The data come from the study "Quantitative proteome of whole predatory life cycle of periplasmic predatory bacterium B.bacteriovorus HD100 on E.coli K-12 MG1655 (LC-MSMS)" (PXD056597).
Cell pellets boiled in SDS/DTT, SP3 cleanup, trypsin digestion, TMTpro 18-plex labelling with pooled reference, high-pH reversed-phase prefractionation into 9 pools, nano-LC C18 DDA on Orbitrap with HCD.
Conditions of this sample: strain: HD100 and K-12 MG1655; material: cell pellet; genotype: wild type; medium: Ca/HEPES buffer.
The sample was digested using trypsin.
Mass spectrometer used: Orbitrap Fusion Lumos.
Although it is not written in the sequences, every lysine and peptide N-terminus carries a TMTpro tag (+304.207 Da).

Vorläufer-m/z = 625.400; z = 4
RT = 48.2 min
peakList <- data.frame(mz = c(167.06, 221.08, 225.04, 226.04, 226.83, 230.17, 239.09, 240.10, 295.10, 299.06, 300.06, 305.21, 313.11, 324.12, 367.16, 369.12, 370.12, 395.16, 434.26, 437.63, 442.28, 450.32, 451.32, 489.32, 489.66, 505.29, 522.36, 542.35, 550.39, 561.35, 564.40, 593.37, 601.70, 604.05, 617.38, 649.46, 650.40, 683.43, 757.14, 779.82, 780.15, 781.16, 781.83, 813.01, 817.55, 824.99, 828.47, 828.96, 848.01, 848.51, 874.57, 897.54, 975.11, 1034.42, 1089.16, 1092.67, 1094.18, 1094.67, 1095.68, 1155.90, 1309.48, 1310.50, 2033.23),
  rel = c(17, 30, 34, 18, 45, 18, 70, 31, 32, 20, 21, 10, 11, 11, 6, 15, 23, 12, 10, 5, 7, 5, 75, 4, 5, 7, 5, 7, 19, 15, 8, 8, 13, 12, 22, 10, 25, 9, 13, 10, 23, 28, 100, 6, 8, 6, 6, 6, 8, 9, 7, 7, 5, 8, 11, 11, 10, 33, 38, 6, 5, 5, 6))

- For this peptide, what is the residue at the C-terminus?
  Lysine, i.e. K.

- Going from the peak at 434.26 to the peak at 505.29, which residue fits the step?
  Here the gap is 71.03, a match for alanine (A) with its residue mass of 71.04.

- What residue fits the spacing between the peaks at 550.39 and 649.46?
  Gap of 99.07 observed, consistent with residue mass 99.07 for valine (V).

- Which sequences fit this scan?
  EAPKKSAGPAVVK, 0.99

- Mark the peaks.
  [(305.21, "whole tag"), (434.26, "b1+"), (451.32, "y1+"), (489.66, "b5+++"), (505.29, "b2+"), (542.35, "b7+++"), (550.39, "y2+"), (561.35, "b8+++"), (617.38, "b10+++"), (649.46, "y3+"), (650.40, "b11+++"), (683.43, "b12+++"), (813.01, "b7++"), (817.55, "y5+"), (874.57, "y6+"), (975.11, "b11++")]

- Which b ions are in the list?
  b1, b2, b5, b7, b8, b10, b11 and b12.

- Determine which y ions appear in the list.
  y1, y2, y3, y5 and y6.

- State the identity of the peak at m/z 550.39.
  Ion y2+ is the peak at m/z 550.39: the last 2 residues (VK), charge 1+.